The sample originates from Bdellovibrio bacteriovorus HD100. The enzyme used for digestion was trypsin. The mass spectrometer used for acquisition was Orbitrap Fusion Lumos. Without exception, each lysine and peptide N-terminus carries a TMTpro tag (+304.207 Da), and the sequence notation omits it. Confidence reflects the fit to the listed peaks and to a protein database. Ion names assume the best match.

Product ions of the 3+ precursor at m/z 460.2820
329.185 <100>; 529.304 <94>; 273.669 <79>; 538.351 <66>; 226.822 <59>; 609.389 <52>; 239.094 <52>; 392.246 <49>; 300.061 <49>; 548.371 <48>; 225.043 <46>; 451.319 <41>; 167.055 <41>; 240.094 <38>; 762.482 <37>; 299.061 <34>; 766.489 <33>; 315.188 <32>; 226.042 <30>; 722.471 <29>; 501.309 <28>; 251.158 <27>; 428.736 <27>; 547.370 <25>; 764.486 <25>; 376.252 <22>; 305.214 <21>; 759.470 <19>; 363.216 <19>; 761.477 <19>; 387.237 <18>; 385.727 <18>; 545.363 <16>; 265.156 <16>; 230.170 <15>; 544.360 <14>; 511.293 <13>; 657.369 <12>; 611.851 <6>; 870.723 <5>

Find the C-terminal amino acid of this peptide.
Lysine, K.

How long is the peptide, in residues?
Peptide length = 7 residues.

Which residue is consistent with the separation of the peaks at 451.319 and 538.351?
The residue mass of serine (S) is 87.032, which matches the gap of 87.032.

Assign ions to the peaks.
* 451.319 = y1 +K
* 538.351 = y2 +S
* 609.389 = y3 +A
* 722.471 = y4 +L
* 392.246 = b1 +S
* 529.304 = b2 +H
* 265.156 = b2^2+
* 657.369 = b3 +Q
* 329.185 = b3^2+
* 385.727 = b4^2+ +L
* 511.293 = b2-H2O
* 501.309 = a2
* 305.214 = tag ion

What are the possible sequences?
SHQLASK
Match probability: 0.99

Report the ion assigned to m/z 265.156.
The ion at m/z 265.156 is b2^2+, corresponding to the first 2 residues (SH), charge 2+.

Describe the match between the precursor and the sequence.
The m/z calculates to 460.2815, so the error is +1.2 ppm.

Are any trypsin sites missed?
No.

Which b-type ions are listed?
b1, b2, b3 and b4.